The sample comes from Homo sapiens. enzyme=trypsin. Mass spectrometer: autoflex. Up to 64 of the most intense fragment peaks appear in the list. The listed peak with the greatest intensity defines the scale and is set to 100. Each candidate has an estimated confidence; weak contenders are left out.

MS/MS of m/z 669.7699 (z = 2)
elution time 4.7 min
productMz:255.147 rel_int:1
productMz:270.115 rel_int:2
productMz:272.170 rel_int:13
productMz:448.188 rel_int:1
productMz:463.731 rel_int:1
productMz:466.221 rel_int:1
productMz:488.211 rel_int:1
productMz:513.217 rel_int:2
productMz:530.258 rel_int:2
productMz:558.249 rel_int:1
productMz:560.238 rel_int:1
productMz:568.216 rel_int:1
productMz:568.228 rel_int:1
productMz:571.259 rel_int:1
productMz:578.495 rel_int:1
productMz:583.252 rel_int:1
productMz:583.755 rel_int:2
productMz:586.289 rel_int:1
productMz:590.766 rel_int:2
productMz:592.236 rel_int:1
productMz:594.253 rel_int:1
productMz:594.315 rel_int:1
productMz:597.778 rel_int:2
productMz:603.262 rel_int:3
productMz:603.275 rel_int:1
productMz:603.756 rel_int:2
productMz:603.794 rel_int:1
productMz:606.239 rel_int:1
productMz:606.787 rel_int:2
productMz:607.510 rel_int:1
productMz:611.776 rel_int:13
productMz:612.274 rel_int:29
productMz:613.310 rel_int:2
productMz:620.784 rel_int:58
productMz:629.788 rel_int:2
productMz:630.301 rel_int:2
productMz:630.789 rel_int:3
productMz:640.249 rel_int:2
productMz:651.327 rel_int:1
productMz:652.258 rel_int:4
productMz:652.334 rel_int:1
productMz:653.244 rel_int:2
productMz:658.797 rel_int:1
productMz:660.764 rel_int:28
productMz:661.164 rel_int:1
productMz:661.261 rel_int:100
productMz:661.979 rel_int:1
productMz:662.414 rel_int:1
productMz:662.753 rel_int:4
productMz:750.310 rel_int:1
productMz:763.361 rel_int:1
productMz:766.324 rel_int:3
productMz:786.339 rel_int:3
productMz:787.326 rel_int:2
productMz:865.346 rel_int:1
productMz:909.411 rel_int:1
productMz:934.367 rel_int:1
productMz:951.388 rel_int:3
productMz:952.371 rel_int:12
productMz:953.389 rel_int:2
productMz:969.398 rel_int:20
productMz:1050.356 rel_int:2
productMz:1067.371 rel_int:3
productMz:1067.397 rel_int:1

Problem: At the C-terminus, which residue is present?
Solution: Arginine (R)

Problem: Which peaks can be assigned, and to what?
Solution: 272.170 [y2]; 766.324 [y6]; 448.188 [y7^2]; 786.339 [b7]; 1067.371 [b9]; 255.147 [y2-NH3]; 463.731 [y8-H3PO4^2]; 568.228 [y9-H2O^2]; 969.398 [b9-H3PO4]; 1050.356 [b9-NH3]; 620.784 [parent-H3PO4^2]; 660.764 [parent-H2O^2]; 661.261 [parent-NH3^2]

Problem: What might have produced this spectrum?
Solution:
  QGEEEGRNS(+79.97)PR, 99%

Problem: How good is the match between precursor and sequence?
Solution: Theoretical m/z 669.7753; mass error -8.1 ppm.